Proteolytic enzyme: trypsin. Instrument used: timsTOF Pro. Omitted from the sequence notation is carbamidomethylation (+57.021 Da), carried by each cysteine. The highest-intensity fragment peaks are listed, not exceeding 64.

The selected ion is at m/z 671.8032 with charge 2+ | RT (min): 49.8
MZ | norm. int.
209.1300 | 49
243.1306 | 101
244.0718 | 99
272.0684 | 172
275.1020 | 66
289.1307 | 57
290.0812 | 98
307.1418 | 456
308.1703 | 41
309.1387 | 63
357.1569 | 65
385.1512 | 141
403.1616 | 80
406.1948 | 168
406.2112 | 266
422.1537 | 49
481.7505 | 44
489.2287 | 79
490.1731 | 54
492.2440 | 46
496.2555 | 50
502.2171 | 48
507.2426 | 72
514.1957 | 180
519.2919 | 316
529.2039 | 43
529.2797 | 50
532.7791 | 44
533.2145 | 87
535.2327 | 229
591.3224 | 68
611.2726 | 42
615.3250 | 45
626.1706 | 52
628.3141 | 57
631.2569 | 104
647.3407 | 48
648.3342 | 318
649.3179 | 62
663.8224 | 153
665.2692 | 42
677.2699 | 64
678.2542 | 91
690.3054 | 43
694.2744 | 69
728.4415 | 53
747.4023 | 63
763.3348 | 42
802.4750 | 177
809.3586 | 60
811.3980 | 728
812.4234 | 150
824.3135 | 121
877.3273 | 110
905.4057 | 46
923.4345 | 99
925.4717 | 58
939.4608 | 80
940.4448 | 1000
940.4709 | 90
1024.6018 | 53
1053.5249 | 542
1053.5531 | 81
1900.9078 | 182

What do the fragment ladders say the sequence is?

Precursor at m/z 671.8032 and 2+, hence neutral mass 1341.592 Da.

y ladder, starting at 19.018 for water plus a proton, read from the C-terminus:
y2 307.1418: +288.1240 = tentatively C(+57.02) + K, order unknown
y3 406.2112: +99.0694 = V
y4 519.2919: +113.0807 = L/I
y5 648.3342: +129.0423 = E
y6 811.3980: +163.0638 = Y
y7 940.4448: +129.0468 = E
y8 1053.5249: +113.0801 = L/I
Beyond the last y ion, up to the whole peptide (MH+): 289.07 = tentatively C(+57.02) + E, order unknown

From the N-terminus, the b series, with one proton (1.007) as its origin:
b2 290.0812: +289.0739 = tentatively C(+57.02) + E, order unknown
b3 403.1616: +113.0804 = L/I
b(n) 824.3135: +421.1519 = a gap (residues unknown)

That gives {289.0739}LEYELV{288.1240}; these steps do not settle the rest. L is written for L/I.

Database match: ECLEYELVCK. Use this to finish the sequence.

EC[Carbamidomethyl] accounts for the 289.0739 gap (calc. 289.073).
C[Carbamidomethyl]K accounts for the 288.1240 gap (calc. 288.126).
The peptide's calculated mass is 1341.594 Da.

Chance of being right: 0.99
Matched peaks: int LE at 243.1306, b2-H2O+ at 272.0684, y2-H2O+ at 289.1307, b2+ at 290.0812, y2+ at 307.1418, b3-H2O+ at 385.1512, b3+ at 403.1616, int LEY at 406.1948, y3+ at 406.2112, int EYE at 422.1537, b4-H2O+ at 514.1957, y4+ at 519.2919, y5+ at 648.3342, b5-H2O+ at 677.2699, y6+ at 811.3980, b6+ at 824.3135, y7+ at 940.4448, y8+ at 1053.5249